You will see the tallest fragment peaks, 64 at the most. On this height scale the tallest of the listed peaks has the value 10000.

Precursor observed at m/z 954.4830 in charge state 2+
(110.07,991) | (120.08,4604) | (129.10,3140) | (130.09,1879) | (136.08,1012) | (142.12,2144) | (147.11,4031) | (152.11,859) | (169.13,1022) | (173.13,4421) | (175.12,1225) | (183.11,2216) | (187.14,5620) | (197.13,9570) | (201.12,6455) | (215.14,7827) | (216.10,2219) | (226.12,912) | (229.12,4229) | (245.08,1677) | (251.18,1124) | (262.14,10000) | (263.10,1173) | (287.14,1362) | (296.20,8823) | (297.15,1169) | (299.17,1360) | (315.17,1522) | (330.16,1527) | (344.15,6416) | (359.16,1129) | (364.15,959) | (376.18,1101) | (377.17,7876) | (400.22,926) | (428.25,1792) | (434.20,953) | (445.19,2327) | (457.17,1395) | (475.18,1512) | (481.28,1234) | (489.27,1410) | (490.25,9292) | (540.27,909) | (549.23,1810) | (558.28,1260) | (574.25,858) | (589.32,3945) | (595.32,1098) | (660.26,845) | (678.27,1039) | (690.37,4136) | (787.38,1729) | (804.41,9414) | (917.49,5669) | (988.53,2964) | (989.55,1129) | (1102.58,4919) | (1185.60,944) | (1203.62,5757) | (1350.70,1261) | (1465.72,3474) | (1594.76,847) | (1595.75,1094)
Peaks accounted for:
  147.11 y1 +K
  262.14 y2 +D
  377.17 y3 +N(deam)
  490.25 y4 +I
  589.32 y5 +V
  690.37 y6 +T
  804.41 y7 +N
  917.49 y8 +I
  988.53 y9 +A
  1102.58 y10 +N
  1203.62 y11 +T
  1350.70 y12 +F
  1465.72 y13 +D
  1594.76 y14 +E
  215.14 b2 +LT
  558.28 b5 +VED
  129.10 y1-18
  130.09 y1-17
  359.16 y3-18
  787.38 y7-17
  1185.60 y11-18
  197.13 b2-18
  296.20 b3-18
  540.27 b5-18
  187.14 a2
  173.13 TV-28 internal
  183.11 TV-18 internal
  201.12 TV internal
  216.10 TN internal
  229.12 VE internal
  245.08 ED internal
  263.10 DF internal
  287.14 TNA internal
  297.15 NTV-18 internal
  299.17 NAI internal
  315.17 NTV internal
  330.16 TVE internal
  344.15 VED internal
  364.15 DFT internal
  400.22 TNAI internal
  428.25 INTV internal
  434.20 FTNA internal
  445.19 TVED internal
  120.08 F immonium
  1595.75 y14 13C
Ranking:
1) LTVEDFTNAINTVIN(deam)DK (0.99)
Monoisotopic mass: 1906.9524 Da
Precursor mass error: -0.5 ppm
Intensity explained: 88%
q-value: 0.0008
Neutral mass: 1906.951 Da

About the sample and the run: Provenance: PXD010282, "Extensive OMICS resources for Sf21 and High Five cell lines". Species listed for the study: Spodoptera frugiperda and Trichoplusia ni. Experimental condition: strain: Sf21; material: cells; extract: tryptic peptides, high pH reversed-phase prefractionated; method: MaxQuant Andromeda peak list, HCD FTMS. Protein cleavage by trypsin. Fragment m/z values are singly charged equivalents where a charge could be assigned, and as recorded otherwise.